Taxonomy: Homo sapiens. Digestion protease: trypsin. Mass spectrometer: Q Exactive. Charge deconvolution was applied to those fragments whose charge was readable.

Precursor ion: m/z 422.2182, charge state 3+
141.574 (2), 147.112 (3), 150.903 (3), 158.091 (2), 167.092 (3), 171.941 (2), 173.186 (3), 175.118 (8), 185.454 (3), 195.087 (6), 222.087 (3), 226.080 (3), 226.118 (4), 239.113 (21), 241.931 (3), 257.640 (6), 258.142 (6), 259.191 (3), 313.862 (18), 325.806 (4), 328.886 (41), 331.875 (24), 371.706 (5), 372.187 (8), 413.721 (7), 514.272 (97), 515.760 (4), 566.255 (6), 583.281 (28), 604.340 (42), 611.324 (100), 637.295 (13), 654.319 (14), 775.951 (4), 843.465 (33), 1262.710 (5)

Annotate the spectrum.
175.12: y1, 514.27: y4, 257.64: y4 2+, 611.32: y5, 372.19: b3, 583.28: b5, 654.32: b6, 158.09: y1-NH3, 226.12: b4-H2O 2+, 566.26: b5-NH3, 637.30: b6-NH3

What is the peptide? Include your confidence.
{"KQDPNAPPQNR": 0.99}

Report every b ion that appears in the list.
b3, b5 and b6.

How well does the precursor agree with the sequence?
Calculated m/z: 422.2179; error: +0.6 ppm.